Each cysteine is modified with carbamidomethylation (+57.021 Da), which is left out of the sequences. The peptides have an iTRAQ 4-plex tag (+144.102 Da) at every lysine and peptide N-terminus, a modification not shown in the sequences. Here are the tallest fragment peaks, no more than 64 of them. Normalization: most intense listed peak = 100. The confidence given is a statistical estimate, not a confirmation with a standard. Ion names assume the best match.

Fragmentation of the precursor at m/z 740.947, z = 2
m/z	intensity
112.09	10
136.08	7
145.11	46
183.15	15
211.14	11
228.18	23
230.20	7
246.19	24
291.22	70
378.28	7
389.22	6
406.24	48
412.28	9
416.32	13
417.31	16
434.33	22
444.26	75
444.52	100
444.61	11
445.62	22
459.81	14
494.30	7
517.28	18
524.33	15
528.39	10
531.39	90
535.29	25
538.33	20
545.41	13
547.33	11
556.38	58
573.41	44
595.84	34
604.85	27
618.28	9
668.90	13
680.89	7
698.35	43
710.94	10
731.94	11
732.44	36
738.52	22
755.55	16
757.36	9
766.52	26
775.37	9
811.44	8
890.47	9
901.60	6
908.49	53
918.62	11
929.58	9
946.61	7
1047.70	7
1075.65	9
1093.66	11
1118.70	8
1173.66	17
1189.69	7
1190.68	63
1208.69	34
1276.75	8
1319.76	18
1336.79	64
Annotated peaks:
R-NH3 immonium: 112.09
Y immonium: 136.08
intact tag: 145.11
int. PI-CO: 183.15
int. PI: 211.14
y1: 291.22
y2-NH3: 389.22
y2: 406.24
b1: 417.31
y3-H2O: 517.28
y3: 535.29
b6(2+): 538.33
a2: 545.41
b2-NH3: 556.38
b2: 573.41
b7(2+): 595.84
int. PIYED: 618.28
y4: 698.35
precursor-H2O(2+): 731.94
precursor-NH3(2+): 732.44
b4-NH3: 766.52
y5: 811.44
y6-H2O: 890.47
y6: 908.49
a5: 918.62
b5-NH3: 929.58
b5: 946.61
b6: 1075.65
b7-NH3: 1173.66
b7: 1190.68
Assignment: KRPIYEDK (near certain, 99%)
Mods: only the fixed ones | Monoisotopic mass: 1479.8775 Da | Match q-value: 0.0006 | Protein's organism: Homo sapiens | Neutral mass: 1479.879 Da | Residues the ladder does not order: none

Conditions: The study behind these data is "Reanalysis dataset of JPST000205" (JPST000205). Sample: Homo sapiens. Quantitative proteomics comparing a metastatic clone of the colorectal cancer cell line HCT116 with its non-metastatic parent clone. Samples were iTRAQ 4-plex labelled (metastatic: 116/117. Recorded for this sample: strain: HCT116; material: cells; health: colorectal cancer; itraq mix: metastatic clone (116, 117) vs non-metastatic parent clone (114, 115). Cleaved with trypsin. Which instrument? LTQ Orbitrap Velos.